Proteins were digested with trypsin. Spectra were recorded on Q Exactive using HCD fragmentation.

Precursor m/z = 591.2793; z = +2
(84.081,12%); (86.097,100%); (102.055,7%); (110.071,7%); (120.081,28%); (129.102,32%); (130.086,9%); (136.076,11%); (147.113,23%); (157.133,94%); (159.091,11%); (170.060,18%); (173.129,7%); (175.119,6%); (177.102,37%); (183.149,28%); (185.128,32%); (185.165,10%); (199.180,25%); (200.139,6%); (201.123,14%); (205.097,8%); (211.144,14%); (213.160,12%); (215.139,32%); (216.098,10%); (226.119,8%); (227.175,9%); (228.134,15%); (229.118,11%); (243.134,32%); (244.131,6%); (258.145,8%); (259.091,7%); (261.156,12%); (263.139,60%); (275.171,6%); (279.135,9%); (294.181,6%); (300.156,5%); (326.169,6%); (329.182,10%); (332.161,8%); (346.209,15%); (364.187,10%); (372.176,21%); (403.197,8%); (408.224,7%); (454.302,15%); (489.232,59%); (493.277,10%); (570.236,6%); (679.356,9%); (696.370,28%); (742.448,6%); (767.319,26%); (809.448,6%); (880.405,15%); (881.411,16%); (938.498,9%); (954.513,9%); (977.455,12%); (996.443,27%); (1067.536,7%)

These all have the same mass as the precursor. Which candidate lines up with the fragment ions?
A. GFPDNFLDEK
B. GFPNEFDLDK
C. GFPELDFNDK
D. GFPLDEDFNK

D, peptide GFPLDEDFNK. Matched b and y ions by option: 6 for A, 5 for B, 5 for C and 8 for D.

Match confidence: confident, 99%
Annotated peaks:
84.081 → immonium K-NH3
86.097 → immonium L/I
102.055 → immonium E
120.081 → immonium F
129.102 → y1-H2O
130.086 → y1-NH3
147.113 → y1
177.102 → a2
205.097 → b2
244.131 → y2-NH3
261.156 → y2
326.169 → internal-PLD
408.224 → y3
489.232 → y8++
767.319 → y6
880.405 → y7
977.455 → y8
Looks chimeric with: ALDSDWFAQK (2+, m/z 590.79): b2 185.128, y2 275.171, b3 300.156, y3 346.209, y4 493.277, y5 679.356, y7 881.411, y8 996.443